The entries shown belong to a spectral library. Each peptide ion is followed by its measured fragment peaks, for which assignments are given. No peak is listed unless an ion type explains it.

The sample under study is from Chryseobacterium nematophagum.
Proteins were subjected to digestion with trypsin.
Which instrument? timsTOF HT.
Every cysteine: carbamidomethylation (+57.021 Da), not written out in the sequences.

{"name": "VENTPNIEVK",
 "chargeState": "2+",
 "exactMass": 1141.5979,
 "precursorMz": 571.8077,
 "mz": [1043.5396, 1025.5244, 914.4967, 897.4683, 896.4816, 880.4110, 800.4545, 751.3604, 750.3745, 699.4052, 602.3510, 553.2967, 456.2491, 449.2455, 448.7445, 426.2319, 375.2234, 357.2113, 345.1385, 343.1607, 325.1860],
 "intensity": [9, 11, 78, 15, 13, 4, 20, 5, 2, 100, 7, 13, 4, 3, 3, 2, 7, 5, 3, 4, 3],
 "ann": ["y9", "y9-H2O", "y8", "y8-NH3", "y8-H2O", "b8-NH3", "y7", "b7-NH3", "b7-H2O", "y6", "y5", "int. PNIEV", "int. NIEV", "y8-H2O^2+ isotope", "y8-H2O^2+", "int. TPNI", "y3", "y3-H2O", "int. ENT", "b3", "int. PNI"]}
Posterior probability: 0.99

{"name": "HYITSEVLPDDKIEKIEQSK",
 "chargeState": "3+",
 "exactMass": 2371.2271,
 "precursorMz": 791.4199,
 "mz": [2372.2422, 2235.1809, 2072.1172, 1429.7562, 1217.6764, 1102.6549, 974.5485, 943.4922, 861.4721, 830.4028, 731.3372, 414.2120, 301.1301],
 "intensity": [100, 6, 8, 7, 2, 2, 1, 3, 1, 5, 2, 1, 3],
 "ann": ["prec", "y19", "y18", "y12", "y10", "y9", "y8", "b8", "y7", "b7", "b6", "b3", "b2"]}
Posterior probability: 0.99